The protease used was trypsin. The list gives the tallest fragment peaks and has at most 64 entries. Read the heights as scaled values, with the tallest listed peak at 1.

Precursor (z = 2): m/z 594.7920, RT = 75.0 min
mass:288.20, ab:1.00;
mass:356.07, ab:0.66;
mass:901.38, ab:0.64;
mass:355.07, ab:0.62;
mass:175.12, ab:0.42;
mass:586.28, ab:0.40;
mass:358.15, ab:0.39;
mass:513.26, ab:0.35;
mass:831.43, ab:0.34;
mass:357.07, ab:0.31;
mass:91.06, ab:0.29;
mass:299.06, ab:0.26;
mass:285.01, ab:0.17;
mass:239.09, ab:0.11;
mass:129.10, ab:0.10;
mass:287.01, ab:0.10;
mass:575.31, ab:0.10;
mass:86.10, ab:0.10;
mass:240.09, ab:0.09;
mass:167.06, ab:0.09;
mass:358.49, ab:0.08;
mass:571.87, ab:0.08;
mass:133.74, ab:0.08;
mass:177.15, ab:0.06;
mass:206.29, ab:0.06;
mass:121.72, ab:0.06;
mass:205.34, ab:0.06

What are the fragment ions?
imm L/I = 86.10 | y1 = 175.12 | y2 = 288.20 | b2 = 358.15 | y8++ = 513.26 | y5 = 575.31 | precursor-NH3++ = 586.28 | y7 = 831.43 | b7 = 901.38

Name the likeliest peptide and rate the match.
YH[+57.0215]QQSAEIR, probability 0.85

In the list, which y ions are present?
y1, y2, y5, y7 and y8.

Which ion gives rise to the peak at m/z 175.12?
The signal at m/z 175.12 corresponds to y1, namely the last residue (R), charge 1+.

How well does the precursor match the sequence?
From the calculated m/z, 594.7914, an error of +0.9 ppm follows.